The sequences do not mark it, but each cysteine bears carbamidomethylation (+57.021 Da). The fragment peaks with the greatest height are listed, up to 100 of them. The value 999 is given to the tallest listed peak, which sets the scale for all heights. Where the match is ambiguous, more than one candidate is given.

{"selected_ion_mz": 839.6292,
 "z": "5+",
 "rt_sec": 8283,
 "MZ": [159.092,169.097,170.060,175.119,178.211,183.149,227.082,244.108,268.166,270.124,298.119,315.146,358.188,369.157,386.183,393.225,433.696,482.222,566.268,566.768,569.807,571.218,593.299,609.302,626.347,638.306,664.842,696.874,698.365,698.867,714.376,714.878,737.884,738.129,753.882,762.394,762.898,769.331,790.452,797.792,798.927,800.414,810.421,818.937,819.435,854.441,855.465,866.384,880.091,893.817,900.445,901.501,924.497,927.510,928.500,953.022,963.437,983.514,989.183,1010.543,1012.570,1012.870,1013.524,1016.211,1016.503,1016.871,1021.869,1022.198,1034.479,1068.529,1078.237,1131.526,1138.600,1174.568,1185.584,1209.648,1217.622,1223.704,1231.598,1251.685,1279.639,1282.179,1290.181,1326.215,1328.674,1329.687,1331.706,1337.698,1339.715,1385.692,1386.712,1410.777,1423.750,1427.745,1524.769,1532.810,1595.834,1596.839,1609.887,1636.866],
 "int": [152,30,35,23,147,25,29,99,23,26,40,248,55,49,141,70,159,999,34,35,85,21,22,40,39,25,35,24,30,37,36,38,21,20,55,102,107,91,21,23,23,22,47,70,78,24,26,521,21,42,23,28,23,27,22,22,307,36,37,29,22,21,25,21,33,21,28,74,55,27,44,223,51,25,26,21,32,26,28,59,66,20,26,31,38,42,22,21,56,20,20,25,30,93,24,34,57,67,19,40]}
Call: WGAAPYQGRPTPLQLPLGFLYVHHTYVPAPPCTDFAR
How sure: 90%
Alternative assignments: none
PTMs: only the fixed ones; Chemical formula: C198H285N51O49S; Theoretical neutral mass: 4193.1098 Da; Mass error: -0.0 ppm; Matched intensity: 66%; Bond coverage: 17 of 36; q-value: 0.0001; Source protein: Peptidoglycan recognition protein 2 (PGLYRP2, F6YYJ9); Position in protein: 388-424; Organism: Macaca mulatta
Interpreted peaks:
175.119	y1
393.225	y3
609.302	y5
769.331	y6
866.384	y7
433.696	y7(2+)
963.437	y8
482.222	y8(2+)
1034.479	y9
1131.526	y10
566.268	y10(2+)
1174.568	y20(2+)
1279.639	y22(2+)
244.108	b2
315.146	b3
386.183	b4
1185.584	b11
593.299	b11(2+)
698.365	b13(2+)
762.394	b14(2+)
1636.866	b15
818.937	b15(2+)
1282.179	b23(2+)
1021.869	b27(3+)
753.882	b14-NH3(2+)
810.421	b15-NH3(2+)
358.188	a4
169.097	int. AP
268.166	int. PLG
571.218	int. PPCTD
159.092	Imm-W
566.768	y10(2+)+i
698.867	b13(2+)+i
762.898	b14(2+)+i
819.435	b15(2+)+i
1022.198	b27(3+)+i

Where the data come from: The analysed material came from Macaca mulatta. Aged female rhesus monkeys received a cortical injury to the hand area of primary motor cortex and were given intravenous vehicle (PBS) or mesenchymal stromal cell-derived extracellular vesicles; brain tissue, CSF and plasma proteomes were profiled over time. These runs are depleted plasma collected 14 days after injury, before the second infusion, from six monkeys. The protease here was trypsin. Mass spectrometer Orbitrap Fusion Lumos, fragmentation HCD.